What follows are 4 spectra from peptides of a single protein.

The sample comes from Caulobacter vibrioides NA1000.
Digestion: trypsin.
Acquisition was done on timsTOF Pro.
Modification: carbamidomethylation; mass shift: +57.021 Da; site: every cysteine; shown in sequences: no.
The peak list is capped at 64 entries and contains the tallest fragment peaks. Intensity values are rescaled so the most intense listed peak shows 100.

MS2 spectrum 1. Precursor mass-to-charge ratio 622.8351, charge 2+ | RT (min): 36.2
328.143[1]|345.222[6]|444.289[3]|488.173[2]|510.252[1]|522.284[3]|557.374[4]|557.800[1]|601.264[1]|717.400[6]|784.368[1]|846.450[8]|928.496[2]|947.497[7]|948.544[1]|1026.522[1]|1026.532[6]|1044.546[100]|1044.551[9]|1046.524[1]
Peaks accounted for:
y3 +GLR	345.222
y4 +V	444.289
y5 +L	557.374
y6 +C	717.400
y7 +Q[Deamidated]	846.450
y8 +T	947.497
y9 +P	1044.551
y9-H2O	1026.532
b5-H2O	510.252
b7-NH3	784.368
internal PTQ[Deamidated]CL	601.264
Best match: SIPTQ[Deamidated]CLVGLR
Reliability: 0.99
Also possible: none close

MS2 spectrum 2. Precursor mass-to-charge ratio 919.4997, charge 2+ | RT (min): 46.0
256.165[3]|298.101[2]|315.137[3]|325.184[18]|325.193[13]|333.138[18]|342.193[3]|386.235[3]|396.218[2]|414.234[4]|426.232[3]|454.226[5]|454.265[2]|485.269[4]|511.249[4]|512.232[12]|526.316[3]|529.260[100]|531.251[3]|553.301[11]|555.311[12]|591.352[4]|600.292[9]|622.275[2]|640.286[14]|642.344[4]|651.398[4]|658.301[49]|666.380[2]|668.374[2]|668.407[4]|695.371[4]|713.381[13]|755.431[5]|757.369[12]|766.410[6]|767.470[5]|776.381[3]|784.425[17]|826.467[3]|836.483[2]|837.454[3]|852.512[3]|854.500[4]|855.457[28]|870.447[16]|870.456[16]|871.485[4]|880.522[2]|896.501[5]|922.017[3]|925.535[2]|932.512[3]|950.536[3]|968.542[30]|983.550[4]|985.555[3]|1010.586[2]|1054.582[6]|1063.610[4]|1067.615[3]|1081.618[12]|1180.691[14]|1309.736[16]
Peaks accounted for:
y3 +QGE	333.138
y5 +PV	529.260
y6 +E	658.301
y7 +V	757.369
y8 +I	870.456
y9 +I	983.550
y10 +A	1054.582
b3 +AAI	256.165
b5 +AS	414.234
b8 +PTT	713.381
b9 +A	784.425
b10 +A	855.457
b11 +I	968.542
b12 +I	1081.618
b13 +V	1180.691
b14 +E	1309.736
y5-H2O	511.249
y5-NH3	512.232
y6-H2O	640.286
b5-H2O	396.218
b8-H2O	695.371
b9-H2O	766.410
b10-H2O	837.454
b11-H2O	950.536
b12-H2O	1063.610
internal PVQ	325.184
internal EPVQ	454.226
internal PTTAAI	555.311
Best match: AAIASPTTAAIIVEPVQGE
Reliability: 0.99
Also possible: none close

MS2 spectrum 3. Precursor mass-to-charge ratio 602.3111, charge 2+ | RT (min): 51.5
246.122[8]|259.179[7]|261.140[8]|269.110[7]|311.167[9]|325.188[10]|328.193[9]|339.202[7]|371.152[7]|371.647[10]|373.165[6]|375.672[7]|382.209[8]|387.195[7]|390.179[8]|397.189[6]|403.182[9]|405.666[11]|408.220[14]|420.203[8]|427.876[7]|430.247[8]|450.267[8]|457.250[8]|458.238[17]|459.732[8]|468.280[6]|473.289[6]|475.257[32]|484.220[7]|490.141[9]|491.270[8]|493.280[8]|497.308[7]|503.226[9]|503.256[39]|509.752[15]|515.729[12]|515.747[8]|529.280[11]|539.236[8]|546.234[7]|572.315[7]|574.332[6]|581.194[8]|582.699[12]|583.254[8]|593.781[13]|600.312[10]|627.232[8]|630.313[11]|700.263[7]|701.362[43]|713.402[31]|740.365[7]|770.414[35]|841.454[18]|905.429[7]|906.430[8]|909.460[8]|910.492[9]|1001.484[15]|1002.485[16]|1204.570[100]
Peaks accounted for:
y7	701.362
b6	503.256
b7 +P	600.312
b8 +I	713.402
b9 +G	770.414
b10 +A	841.454
b11 +C	1001.484
a7	572.315
internal PIGA	339.202
b11 iso1	1002.485
Best match: ALGGGFPIGACLA
Reliability: 0.99
Also possible: none close

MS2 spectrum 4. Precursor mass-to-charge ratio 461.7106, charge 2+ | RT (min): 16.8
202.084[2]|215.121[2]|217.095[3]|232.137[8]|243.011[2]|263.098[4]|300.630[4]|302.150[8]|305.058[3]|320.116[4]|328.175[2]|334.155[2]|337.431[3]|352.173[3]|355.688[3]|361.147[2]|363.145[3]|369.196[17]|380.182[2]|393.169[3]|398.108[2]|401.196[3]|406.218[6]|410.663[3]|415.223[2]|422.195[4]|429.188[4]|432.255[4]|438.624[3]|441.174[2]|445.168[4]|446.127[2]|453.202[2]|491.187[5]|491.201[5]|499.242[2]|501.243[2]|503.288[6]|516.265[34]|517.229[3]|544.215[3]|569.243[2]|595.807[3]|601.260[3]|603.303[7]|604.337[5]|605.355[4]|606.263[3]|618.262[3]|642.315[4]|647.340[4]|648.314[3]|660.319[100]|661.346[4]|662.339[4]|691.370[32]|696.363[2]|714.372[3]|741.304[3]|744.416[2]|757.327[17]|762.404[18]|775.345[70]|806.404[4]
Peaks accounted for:
y2 +GR	232.137
y3 +H	369.196
y4 +F	516.265
y5 +S	603.303
y5++	302.150
y6 +G	660.319
y7 +D	775.345
b2 +FD	263.098
b3 +G	320.116
y3-NH3	352.173
y4-NH3	499.242
y6-H2O	642.315
y7-H2O	757.327
prec-NH3++	453.202
internal GSFH	429.188
Best match: FDGSFHGR
Reliability: 0.99
Also possible: none close

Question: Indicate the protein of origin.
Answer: Acetylornithine aminotransferase 2 (argD2, Q9A652).

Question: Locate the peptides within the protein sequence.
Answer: FDGSFHGR (134-141), AAIASPTTAAIIVEPVQGE (178-196), SIPTQCLVGLR (201-211), ALGGGFPIGACLA (255-267).

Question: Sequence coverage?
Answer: That is 51 of 405 residues, so 13%.